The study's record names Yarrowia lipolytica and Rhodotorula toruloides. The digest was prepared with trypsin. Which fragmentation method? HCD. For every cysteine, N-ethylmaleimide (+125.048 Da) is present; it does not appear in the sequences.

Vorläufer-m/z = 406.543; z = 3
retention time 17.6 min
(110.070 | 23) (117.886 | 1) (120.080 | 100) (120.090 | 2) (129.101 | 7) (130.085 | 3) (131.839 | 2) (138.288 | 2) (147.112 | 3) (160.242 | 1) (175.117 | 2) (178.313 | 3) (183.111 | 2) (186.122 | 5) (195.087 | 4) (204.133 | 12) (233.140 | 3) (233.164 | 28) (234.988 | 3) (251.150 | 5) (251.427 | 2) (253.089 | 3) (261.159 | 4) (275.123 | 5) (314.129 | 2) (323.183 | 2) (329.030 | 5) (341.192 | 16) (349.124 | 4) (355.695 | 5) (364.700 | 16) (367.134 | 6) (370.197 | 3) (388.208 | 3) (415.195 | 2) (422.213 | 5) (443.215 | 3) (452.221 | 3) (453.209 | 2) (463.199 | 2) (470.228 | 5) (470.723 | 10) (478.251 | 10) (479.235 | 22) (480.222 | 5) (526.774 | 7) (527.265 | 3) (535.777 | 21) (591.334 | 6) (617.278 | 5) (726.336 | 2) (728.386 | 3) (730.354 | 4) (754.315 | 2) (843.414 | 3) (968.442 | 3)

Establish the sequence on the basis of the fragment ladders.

In neutral form, the 3+ precursor at m/z 406.543 has a mass of 1216.607 Da.

Start at 19.018 (water plus a proton) and follow the y series from the C-terminus:
y1 147.112: +128.094 = K
y2 204.133: +57.021 = G
y3 341.192: +137.059 = H
y4 478.251: +137.059 = H
y5 591.334: +113.083 = L/I
y6 728.386: +137.052 = H
y7 843.414: +115.028 = D
MH+ minus the last y ion: 374.20 = a gap (residues unknown)

From these steps alone: {374.20}DHLHHGK. Leu and Ile weigh the same, so both are written L.

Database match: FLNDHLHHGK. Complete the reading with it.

The gap of 374.20 is FLN, calculated 374.195.
The peptide's calculated mass is 1216.610 Da.

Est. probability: 0.99
Fragment ions:
m/z 147.112: y1+
m/z 204.133: y2+
m/z 341.192: y3+
m/z 478.251: y4+
m/z 591.334: y5+
m/z 728.386: y6+
m/z 364.700: y6++
m/z 843.414: y7+
m/z 422.213: y7++
m/z 479.235: y8++
m/z 535.777: y9++
m/z 261.159: b2+
m/z 129.101: y1-H2O+
m/z 130.085: y1-NH3+
m/z 186.122: y2-H2O+
m/z 323.183: y3-H2O+
m/z 470.228: y8-H2O++
m/z 470.723: y8-NH3++
m/z 526.774: y9-H2O++
m/z 527.265: y9-NH3++
m/z 233.164: a2+
m/z 195.087: internal-HG
m/z 251.150: internal-HL
m/z 275.123: internal-HH
m/z 367.134: internal-NDH
m/z 388.208: internal-HLH
m/z 480.222: internal-LNDH
m/z 110.070: Imm-H
m/z 120.080: Imm-F